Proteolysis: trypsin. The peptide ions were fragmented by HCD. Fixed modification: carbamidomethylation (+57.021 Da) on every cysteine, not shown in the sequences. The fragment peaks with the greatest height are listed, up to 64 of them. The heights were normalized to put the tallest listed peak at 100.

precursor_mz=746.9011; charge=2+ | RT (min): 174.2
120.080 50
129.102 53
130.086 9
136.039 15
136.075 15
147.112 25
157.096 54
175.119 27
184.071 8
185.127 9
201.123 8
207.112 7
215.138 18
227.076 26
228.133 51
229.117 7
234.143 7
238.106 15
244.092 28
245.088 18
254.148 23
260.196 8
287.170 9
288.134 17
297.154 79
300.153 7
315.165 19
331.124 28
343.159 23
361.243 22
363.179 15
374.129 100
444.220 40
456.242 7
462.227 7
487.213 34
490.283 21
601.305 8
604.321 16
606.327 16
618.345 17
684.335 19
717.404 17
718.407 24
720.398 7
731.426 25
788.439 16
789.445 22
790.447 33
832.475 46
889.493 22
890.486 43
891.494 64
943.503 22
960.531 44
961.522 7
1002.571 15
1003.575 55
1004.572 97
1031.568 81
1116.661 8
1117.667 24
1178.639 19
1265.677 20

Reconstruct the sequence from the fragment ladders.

The precursor, m/z 746.9011 with charge state 2+, has neutral mass 1491.788 Da.

y-ion series, C-terminus onward, starting at 19.018 (water plus a proton):
y1 147.112: +128.094 = K
y2 260.196: +113.084 = L/I
y3 361.243: +101.047 = T
y4 490.283: +129.040 = E
y5 618.345: +128.062 = Q
y6 731.426: +113.081 = L/I
y7 832.475: +101.049 = T
y8 960.531: +128.056 = Q
y9 1031.568: +71.037 = A
y10 1178.639: +147.071 = F
y11 1265.677: +87.038 = S
Beyond the last y ion, up to the whole peptide (MH+): 227.12 = possibly L/I + N, or Q + V (order not shown)

Beginning at a proton (1.007), read the b ions from the N-terminus:
b? 157.096: +156.089 = possibly R, or G + V (order not shown)
b? 228.133: +71.037 = A
b? 315.165: +87.032 = S
b? 462.227: +147.062 = F

Combined: {156.089}ASFAQTLQETLK. These steps give only the mass of each gap. Any L could be I.

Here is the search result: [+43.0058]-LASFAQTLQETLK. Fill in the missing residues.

[+43.0058]-L weighs 156.090, for the gap of 156.089.
The peptide's calculated mass is 1491.793 Da.

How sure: confident, 99%
Peak assignments: {"y1 +K": 147.112, "y2 +L": 260.196, "y3 +T": 361.243, "y4 +E": 490.283, "y5 +Q": 618.345, "y6 +L": 731.426, "y7 +T": 832.475, "y8 +Q": 960.531, "y9 +A": 1031.568, "y10 +F": 1178.639, "y11 +S": 1265.677, "b1 +[+43.0058]-L": 157.096, "b2 +A": 228.133, "b3 +S": 315.165, "b4 +F": 462.227, "y1-NH3": 130.086, "y8-NH3": 943.503, "b3-H2O": 297.154, "b4-H2O": 444.220, "a1": 129.102, "a3": 287.170, "TL internal": 215.138, "immonium F": 120.080}